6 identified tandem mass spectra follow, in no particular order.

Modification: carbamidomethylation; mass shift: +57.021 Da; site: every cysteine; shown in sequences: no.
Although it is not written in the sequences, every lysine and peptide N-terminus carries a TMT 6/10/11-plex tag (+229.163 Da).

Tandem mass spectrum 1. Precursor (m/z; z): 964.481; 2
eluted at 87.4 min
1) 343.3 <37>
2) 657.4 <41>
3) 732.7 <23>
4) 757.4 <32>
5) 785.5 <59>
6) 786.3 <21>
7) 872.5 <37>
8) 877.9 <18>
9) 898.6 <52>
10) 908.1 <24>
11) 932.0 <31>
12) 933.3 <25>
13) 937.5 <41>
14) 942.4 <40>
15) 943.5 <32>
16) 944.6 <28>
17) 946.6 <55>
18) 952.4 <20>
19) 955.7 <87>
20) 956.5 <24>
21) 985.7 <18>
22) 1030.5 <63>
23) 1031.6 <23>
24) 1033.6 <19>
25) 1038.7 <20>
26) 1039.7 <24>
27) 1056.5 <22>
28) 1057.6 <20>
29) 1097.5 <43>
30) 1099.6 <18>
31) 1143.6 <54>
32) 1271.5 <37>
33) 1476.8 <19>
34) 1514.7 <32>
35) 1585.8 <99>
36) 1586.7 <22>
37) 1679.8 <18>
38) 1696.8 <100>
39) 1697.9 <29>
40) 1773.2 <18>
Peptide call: IANEQISASSTYSDGR (firm)
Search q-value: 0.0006
Annotated peaks:
1) 343.3 <37> (b1)
2) 657.4 <41> (b4)
3) 732.7 <23> (?)
4) 757.4 <32> (?)
5) 785.5 <59> (b5 or y7)
6) 786.3 <21> (?)
7) 872.5 <37> (y8)
8) 877.9 <18> (?)
9) 898.6 <52> (b6)
10) 908.1 <24> (?)
11) 932.0 <31> (?)
12) 933.3 <25> (?)
13) 937.5 <41> (?)
14) 942.4 <40> (?)
15) 943.5 <32> (y9)
16) 944.6 <28> (?)
17) 946.6 <55> (?)
18) 952.4 <20> (?)
19) 955.7 <87> (p-18^2+)
20) 956.5 <24> (?)
21) 985.7 <18> (b7)
22) 1030.5 <63> (y10)
23) 1031.6 <23> (y10 isotope)
24) 1033.6 <19> (?)
25) 1038.7 <20> (b8-18)
26) 1039.7 <24> (b8-17)
27) 1056.5 <22> (b8)
28) 1057.6 <20> (?)
29) 1097.5 <43> (?)
30) 1099.6 <18> (?)
31) 1143.6 <54> (y11)
32) 1271.5 <37> (y12)
33) 1476.8 <19> (b12-18)
34) 1514.7 <32> (y14)
35) 1585.8 <99> (y15)
36) 1586.7 <22> (y15 isotope)
37) 1679.8 <18> (b14-17)
38) 1696.8 <100> (b14)
39) 1697.9 <29> (b14 isotope)
40) 1773.2 <18> (?)

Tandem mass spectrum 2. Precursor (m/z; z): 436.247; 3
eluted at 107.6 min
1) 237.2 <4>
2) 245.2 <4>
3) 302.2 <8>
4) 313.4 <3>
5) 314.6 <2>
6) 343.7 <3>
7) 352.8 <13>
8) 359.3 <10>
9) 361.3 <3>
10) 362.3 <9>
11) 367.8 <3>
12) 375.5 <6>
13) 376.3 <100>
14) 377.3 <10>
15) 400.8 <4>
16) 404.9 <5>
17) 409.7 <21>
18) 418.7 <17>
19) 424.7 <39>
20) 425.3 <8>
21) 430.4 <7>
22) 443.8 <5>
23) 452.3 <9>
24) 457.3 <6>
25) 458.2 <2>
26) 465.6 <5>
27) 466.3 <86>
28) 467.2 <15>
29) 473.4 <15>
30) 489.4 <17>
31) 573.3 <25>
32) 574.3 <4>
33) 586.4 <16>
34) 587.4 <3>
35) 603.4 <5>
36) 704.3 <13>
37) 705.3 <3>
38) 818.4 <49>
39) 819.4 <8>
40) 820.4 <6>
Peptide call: MPDMNIK (firm)
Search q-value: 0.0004
Annotated peaks:
1) 237.2 <4> (?)
2) 245.2 <4> (y2^2+)
3) 302.2 <8> (y3^2+)
4) 313.4 <3> (?)
5) 314.6 <2> (?)
6) 343.7 <3> (b4-18^2+)
7) 352.8 <13> (b4^2+)
8) 359.3 <10> (y1-17 or y4-17^2+)
9) 361.3 <3> (b1)
10) 362.3 <9> (?)
11) 367.8 <3> (y4^2+)
12) 375.5 <6> (?)
13) 376.3 <100> (y1)
14) 377.3 <10> (y1 isotope)
15) 400.8 <4> (b5-18^2+)
16) 404.9 <5> (?)
17) 409.7 <21> (b5^2+)
18) 418.7 <17> (?)
19) 424.7 <39> (?)
20) 425.3 <8> (y5^2+)
21) 430.4 <7> (?)
22) 443.8 <5> (?)
23) 452.3 <9> (?)
24) 457.3 <6> (b6-18^2+)
25) 458.2 <2> (?)
26) 465.6 <5> (?)
27) 466.3 <86> (b6^2+)
28) 467.2 <15> (?)
29) 473.4 <15> (?)
30) 489.4 <17> (y2)
31) 573.3 <25> (b3)
32) 574.3 <4> (b3 isotope)
33) 586.4 <16> (y3-17)
34) 587.4 <3> (y3-17 isotope)
35) 603.4 <5> (y3)
36) 704.3 <13> (b4)
37) 705.3 <3> (b4 isotope)
38) 818.4 <49> (b5)
39) 819.4 <8> (b5 isotope)
40) 820.4 <6> (?)

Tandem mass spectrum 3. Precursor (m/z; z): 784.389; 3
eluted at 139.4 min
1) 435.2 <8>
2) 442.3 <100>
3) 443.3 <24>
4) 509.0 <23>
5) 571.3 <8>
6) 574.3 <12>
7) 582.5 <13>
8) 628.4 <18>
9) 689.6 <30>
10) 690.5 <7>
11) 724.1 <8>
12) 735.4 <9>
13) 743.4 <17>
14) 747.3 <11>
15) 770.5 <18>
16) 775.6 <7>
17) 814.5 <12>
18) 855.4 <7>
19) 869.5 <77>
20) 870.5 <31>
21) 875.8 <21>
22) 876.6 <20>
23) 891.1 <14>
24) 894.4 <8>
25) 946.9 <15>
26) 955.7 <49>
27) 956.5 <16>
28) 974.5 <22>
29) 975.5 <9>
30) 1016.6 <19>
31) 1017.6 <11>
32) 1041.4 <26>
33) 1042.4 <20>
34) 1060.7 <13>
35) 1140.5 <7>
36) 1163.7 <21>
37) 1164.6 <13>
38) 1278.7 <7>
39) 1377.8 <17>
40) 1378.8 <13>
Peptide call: ETNPVVFFDVCADGEPLGR (firm)
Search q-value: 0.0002
Annotated peaks:
1) 435.2 <8> (b6^2+)
2) 442.3 <100> (y4)
3) 443.3 <24> (y4 isotope)
4) 509.0 <23> (b7^2+)
5) 571.3 <8> (y5)
6) 574.3 <12> (b3)
7) 582.5 <13> (b8^2+)
8) 628.4 <18> (y6)
9) 689.6 <30> (b10^2+)
10) 690.5 <7> (?)
11) 724.1 <8> (?)
12) 735.4 <9> (?)
13) 743.4 <17> (y7)
14) 747.3 <11> (?)
15) 770.5 <18> (b5)
16) 775.6 <7> (?)
17) 814.5 <12> (y8)
18) 855.4 <7> (?)
19) 869.5 <77> (b6)
20) 870.5 <31> (b6 isotope)
21) 875.8 <21> (?)
22) 876.6 <20> (?)
23) 891.1 <14> (b14^2+)
24) 894.4 <8> (?)
25) 946.9 <15> (?)
26) 955.7 <49> (b15^2+)
27) 956.5 <16> (y9-18)
28) 974.5 <22> (y9)
29) 975.5 <9> (y9 isotope)
30) 1016.6 <19> (b7)
31) 1017.6 <11> (b7 isotope)
32) 1041.4 <26> (?)
33) 1042.4 <20> (?)
34) 1060.7 <13> (b17^2+)
35) 1140.5 <7> (?)
36) 1163.7 <21> (b8)
37) 1164.6 <13> (b8 isotope)
38) 1278.7 <7> (b9)
39) 1377.8 <17> (b10)
40) 1378.8 <13> (b10 isotope)

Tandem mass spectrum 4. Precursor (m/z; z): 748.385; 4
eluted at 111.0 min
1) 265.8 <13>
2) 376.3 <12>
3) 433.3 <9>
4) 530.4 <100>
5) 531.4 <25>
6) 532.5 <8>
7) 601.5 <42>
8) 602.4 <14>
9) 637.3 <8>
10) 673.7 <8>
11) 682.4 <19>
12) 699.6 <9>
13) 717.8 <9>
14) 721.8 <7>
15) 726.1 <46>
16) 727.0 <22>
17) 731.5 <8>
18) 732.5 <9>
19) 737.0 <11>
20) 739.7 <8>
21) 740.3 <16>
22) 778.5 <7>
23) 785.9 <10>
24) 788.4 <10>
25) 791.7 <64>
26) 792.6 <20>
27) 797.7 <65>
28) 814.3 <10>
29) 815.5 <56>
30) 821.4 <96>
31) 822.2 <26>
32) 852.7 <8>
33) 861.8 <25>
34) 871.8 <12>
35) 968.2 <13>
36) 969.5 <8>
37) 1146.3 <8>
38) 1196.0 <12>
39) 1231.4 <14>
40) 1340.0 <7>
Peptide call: EEM[Oxidation]SQLTGQNSGDVNVEINVAPGK (good)
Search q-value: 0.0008
Annotated peaks:
1) 265.8 <13> (y3^2+)
2) 376.3 <12> (y1)
3) 433.3 <9> (y2)
4) 530.4 <100> (y3)
5) 531.4 <25> (y3 isotope)
6) 532.5 <8> (?)
7) 601.5 <42> (y4)
8) 602.4 <14> (y4 isotope)
9) 637.3 <8> (?)
10) 673.7 <8> (?)
11) 682.4 <19> (y5-18 or b10^2+)
12) 699.6 <9> (?)
13) 717.8 <9> (?)
14) 721.8 <7> (?)
15) 726.1 <46> (b11^2+)
16) 727.0 <22> (?)
17) 731.5 <8> (?)
18) 732.5 <9> (?)
19) 737.0 <11> (?)
20) 739.7 <8> (?)
21) 740.3 <16> (?)
22) 778.5 <7> (?)
23) 785.9 <10> (?)
24) 788.4 <10> (?)
25) 791.7 <64> (?)
26) 792.6 <20> (?)
27) 797.7 <65> (?)
28) 814.3 <10> (y6 or y14^2+)
29) 815.5 <56> (?)
30) 821.4 <96> (?)
31) 822.2 <26> (?)
32) 852.7 <8> (b14-18^2+)
33) 861.8 <25> (b14^2+)
34) 871.8 <12> (y15^2+)
35) 968.2 <13> (b16^2+)
36) 969.5 <8> (?)
37) 1146.3 <8> (b19^2+)
38) 1196.0 <12> (b20^2+)
39) 1231.4 <14> (b21^2+)
40) 1340.0 <7> (?)

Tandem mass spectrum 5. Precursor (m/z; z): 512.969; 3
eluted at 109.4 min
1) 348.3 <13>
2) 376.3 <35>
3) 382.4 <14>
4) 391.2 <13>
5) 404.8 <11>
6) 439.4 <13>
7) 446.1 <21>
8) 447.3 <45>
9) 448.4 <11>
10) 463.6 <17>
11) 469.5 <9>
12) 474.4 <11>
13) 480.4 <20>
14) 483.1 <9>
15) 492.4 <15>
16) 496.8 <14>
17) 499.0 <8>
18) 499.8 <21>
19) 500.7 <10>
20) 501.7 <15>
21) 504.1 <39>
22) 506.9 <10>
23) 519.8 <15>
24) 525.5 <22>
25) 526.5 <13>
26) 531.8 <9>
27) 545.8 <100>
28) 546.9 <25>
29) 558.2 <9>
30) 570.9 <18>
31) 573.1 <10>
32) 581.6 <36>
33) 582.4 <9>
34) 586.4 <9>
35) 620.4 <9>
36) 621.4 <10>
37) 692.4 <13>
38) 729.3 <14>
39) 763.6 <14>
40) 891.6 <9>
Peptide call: YWLAQQAAK (firm)
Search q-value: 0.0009
Annotated peaks:
1) 348.3 <13> (?)
2) 376.3 <35> (y1)
3) 382.4 <14> (b4^2+)
4) 391.2 <13> (?)
5) 404.8 <11> (?)
6) 439.4 <13> (?)
7) 446.1 <21> (?)
8) 447.3 <45> (y2)
9) 448.4 <11> (y2 isotope)
10) 463.6 <17> (?)
11) 469.5 <9> (?)
12) 474.4 <11> (?)
13) 480.4 <20> (?)
14) 483.1 <9> (?)
15) 492.4 <15> (?)
16) 496.8 <14> (?)
17) 499.0 <8> (?)
18) 499.8 <21> (?)
19) 500.7 <10> (?)
20) 501.7 <15> (?)
21) 504.1 <39> (?)
22) 506.9 <10> (?)
23) 519.8 <15> (?)
24) 525.5 <22> (?)
25) 526.5 <13> (?)
26) 531.8 <9> (?)
27) 545.8 <100> (b7^2+)
28) 546.9 <25> (?)
29) 558.2 <9> (?)
30) 570.9 <18> (?)
31) 573.1 <10> (y8^2+)
32) 581.6 <36> (b8^2+)
33) 582.4 <9> (?)
34) 586.4 <9> (?)
35) 620.4 <9> (?)
36) 621.4 <10> (?)
37) 692.4 <13> (b3)
38) 729.3 <14> (?)
39) 763.6 <14> (b4)
40) 891.6 <9> (b5)

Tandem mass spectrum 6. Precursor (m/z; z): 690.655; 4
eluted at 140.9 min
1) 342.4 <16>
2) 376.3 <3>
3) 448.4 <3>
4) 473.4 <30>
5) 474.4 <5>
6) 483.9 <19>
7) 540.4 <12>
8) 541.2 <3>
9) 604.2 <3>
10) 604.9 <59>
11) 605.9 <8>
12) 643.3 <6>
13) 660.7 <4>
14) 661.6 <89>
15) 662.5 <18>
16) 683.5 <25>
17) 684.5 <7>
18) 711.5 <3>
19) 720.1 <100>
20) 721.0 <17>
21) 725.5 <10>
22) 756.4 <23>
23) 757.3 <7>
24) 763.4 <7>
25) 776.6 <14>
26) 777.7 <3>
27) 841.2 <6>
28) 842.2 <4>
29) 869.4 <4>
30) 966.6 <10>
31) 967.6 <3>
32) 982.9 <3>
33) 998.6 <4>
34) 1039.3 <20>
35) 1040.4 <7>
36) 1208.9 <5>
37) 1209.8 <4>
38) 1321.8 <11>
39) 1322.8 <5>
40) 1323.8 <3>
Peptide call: AALAPELALEIPSGSQADIPLPK (good)
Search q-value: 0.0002
Annotated peaks:
1) 342.4 <16> (y4^2+)
2) 376.3 <3> (y1)
3) 448.4 <3> (?)
4) 473.4 <30> (y2)
5) 474.4 <5> (y2 isotope)
6) 483.9 <19> (b8^2+)
7) 540.4 <12> (b9^2+)
8) 541.2 <3> (?)
9) 604.2 <3> (?)
10) 604.9 <59> (b10^2+)
11) 605.9 <8> (?)
12) 643.3 <6> (?)
13) 660.7 <4> (?)
14) 661.6 <89> (b11^2+)
15) 662.5 <18> (?)
16) 683.5 <25> (y4)
17) 684.5 <7> (y4 isotope)
18) 711.5 <3> (?)
19) 720.1 <100> (y12^2+)
20) 721.0 <17> (?)
21) 725.5 <10> (?)
22) 756.4 <23> (?)
23) 757.3 <7> (?)
24) 763.4 <7> (?)
25) 776.6 <14> (y13^2+)
26) 777.7 <3> (?)
27) 841.2 <6> (y14^2+)
28) 842.2 <4> (?)
29) 869.4 <4> (?)
30) 966.6 <10> (b8)
31) 967.6 <3> (b8 isotope)
32) 982.9 <3> (?)
33) 998.6 <4> (?)
34) 1039.3 <20> (b19^2+)
35) 1040.4 <7> (?)
36) 1208.9 <5> (b10)
37) 1209.8 <4> (b10 isotope)
38) 1321.8 <11> (b11)
39) 1322.8 <5> (b11 isotope)
40) 1323.8 <3> (?)

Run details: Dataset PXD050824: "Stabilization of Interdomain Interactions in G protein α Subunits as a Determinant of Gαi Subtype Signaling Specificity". The sample derives from Homo sapiens. The digestion used trypsin. Data were collected with CID fragmentation on Orbitrap Fusion. Fragment tolerance: 0.5 m/z.